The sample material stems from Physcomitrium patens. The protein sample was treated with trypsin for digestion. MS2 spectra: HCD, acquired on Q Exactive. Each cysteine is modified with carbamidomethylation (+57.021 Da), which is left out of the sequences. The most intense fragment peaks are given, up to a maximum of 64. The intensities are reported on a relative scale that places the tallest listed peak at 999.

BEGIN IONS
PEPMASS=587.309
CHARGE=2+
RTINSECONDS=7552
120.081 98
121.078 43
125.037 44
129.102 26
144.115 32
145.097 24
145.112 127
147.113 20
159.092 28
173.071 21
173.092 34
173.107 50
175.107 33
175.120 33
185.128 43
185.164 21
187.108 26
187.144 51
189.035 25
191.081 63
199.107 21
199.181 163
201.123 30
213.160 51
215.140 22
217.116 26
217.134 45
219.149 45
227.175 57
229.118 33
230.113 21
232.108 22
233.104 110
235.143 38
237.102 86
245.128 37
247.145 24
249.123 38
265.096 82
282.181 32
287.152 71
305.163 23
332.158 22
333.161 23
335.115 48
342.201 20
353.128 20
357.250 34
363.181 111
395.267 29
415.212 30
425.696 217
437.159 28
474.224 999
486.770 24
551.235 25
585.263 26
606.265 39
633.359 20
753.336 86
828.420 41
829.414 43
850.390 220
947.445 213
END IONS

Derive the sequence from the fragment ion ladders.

At charge 2+, a precursor m/z of 587.309 gives a neutral mass of 1172.603 Da.

y-ion ladder, read starting at the C-terminus, from H2O plus a proton (19.018):
y1 175.120: +156.102 = R
y3 363.181: +188.061 = possibly G + M, or S + T
y5 606.265: +243.084 = possibly D + Q, or E + N, or G + W
y6 753.336: +147.071 = F
y7 850.390: +97.054 = P
y8 947.445: +97.055 = P
From: last y ion; to: whole peptide (MH+); difference: 226.17 = maybe L/I + L/I

These steps get as far as {226.17}PPF{243.084}{188.061}R, leaving the gaps open.

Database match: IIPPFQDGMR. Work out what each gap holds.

II accounts for the 226.17 gap (calc. 226.168).
QD accounts for the 243.084 gap (calc. 243.086).
GM accounts for the 188.061 gap (calc. 188.062).
Its calculated mass is 1172.601 Da, and the precursor gives 1172.603.

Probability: 0.99
Labelled peaks:
- imm F, 120.081
- y1, 175.120
- a2, 199.181
- internal PF-CO, 217.134
- b2, 227.175
- internal PF, 245.128
- y3, 363.181
- y7++, 425.696
- y8++, 474.224
- internal PPFQD, 585.263
- y5, 606.265
- y6, 753.336
- y7, 850.390
- y8, 947.445